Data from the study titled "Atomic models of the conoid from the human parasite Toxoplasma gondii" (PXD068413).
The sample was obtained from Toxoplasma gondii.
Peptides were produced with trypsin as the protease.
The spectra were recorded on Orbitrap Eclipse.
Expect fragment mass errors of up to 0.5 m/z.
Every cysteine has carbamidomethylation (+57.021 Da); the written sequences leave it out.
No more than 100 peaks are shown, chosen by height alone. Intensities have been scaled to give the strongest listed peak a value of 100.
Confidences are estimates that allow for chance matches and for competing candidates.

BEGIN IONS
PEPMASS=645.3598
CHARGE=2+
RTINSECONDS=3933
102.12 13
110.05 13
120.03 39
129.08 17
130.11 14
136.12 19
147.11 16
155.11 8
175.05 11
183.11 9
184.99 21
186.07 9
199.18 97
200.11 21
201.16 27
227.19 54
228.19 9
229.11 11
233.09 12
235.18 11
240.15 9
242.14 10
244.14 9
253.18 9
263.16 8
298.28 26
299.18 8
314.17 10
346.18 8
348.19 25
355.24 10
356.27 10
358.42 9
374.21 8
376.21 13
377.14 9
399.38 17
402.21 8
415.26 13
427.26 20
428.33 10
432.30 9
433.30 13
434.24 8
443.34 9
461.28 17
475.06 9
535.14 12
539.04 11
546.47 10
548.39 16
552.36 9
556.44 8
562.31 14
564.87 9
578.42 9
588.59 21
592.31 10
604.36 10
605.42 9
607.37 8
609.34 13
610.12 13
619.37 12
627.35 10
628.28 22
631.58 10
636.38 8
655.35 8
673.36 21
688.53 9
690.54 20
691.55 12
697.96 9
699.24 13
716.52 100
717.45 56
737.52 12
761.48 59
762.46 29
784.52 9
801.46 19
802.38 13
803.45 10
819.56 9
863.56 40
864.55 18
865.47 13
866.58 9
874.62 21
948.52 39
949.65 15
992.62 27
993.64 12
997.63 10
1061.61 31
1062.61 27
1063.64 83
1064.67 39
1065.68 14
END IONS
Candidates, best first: {"LLAEFPASLSNK": "99%"}
Calculated mass: 1288.7027 Da | Error: +1.8 ppm | Matched intensity: 42% | Backbone bonds with an ion: 9 of 11 | Source protein: Transmembrane protein (TGME49_289960, S8F036) | Organism: Toxoplasma gondii | Precursor neutral mass: 1288.705 Da
Fragment assignments: y1 at 147.11 | y3 at 348.19 | y4 at 461.28 | y5 at 548.39 | y6 at 619.37 | y7 at 716.52 | y8 at 863.56 | y8^2 at 432.30 | y9 at 992.62 | y10 at 1063.64 | b2 at 227.19 | b3 at 298.28 | b4 at 427.26 | y4-H2O at 443.34 | b5-H2O at 556.44 | a2 at 199.18 | a4 at 399.38 | prec-H2O^2 at 636.38 | imm. F at 120.03 | y7 M+1 at 717.45 | y8 M+1 at 864.55 | y9 M+1 at 993.64 | y10 M+1 at 1064.67